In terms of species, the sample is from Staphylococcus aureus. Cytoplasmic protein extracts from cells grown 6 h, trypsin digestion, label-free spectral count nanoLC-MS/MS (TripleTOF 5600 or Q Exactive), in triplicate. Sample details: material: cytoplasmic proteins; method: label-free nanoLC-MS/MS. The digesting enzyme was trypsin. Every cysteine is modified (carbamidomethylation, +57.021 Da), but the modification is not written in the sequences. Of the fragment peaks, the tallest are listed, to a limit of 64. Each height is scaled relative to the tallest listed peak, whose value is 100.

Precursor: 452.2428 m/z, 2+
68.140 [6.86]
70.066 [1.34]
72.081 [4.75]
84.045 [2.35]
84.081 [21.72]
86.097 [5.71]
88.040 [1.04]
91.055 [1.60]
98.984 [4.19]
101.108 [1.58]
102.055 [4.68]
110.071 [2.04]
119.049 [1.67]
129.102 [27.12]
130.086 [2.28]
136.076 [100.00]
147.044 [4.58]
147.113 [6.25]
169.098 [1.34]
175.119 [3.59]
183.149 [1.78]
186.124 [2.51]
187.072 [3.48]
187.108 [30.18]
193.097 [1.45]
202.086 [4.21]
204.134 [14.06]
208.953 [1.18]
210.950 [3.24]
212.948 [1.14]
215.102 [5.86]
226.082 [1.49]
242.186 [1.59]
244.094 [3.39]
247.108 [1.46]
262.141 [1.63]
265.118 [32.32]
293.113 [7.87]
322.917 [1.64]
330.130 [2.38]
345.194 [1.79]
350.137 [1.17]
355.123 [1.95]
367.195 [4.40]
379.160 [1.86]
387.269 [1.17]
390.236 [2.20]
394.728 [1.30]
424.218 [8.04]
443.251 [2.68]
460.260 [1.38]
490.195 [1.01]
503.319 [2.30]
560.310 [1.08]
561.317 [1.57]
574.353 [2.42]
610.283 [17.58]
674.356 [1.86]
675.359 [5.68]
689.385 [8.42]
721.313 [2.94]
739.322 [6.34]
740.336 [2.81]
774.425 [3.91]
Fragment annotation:
  147.113 y1
  262.141 y2
  390.236 y3
  503.319 y4
  574.353 y5
  689.385 y6
  345.194 y6^2
  394.728 y7^2
  215.102 b2
  330.130 b3
  129.102 y1-H2O
  130.086 y1-NH3
  740.336 b7-NH3
  88.040 a1
  187.108 a2
  72.081 immonium V
  84.081 immonium K-NH3
  86.097 immonium L/I
  101.108 immonium K
Possible peptides:
  DVDALKDK (99%)
Explained intensity: 32%; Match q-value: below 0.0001; Measured neutral mass: 902.471 Da
Probable second peptide in the scan: YEGEGYGK, 2+, precursor 451.70. Ions: y2 204.134, b2 293.113, b3 350.137, y3 367.195, y4 424.218, y6 610.283, y7 739.322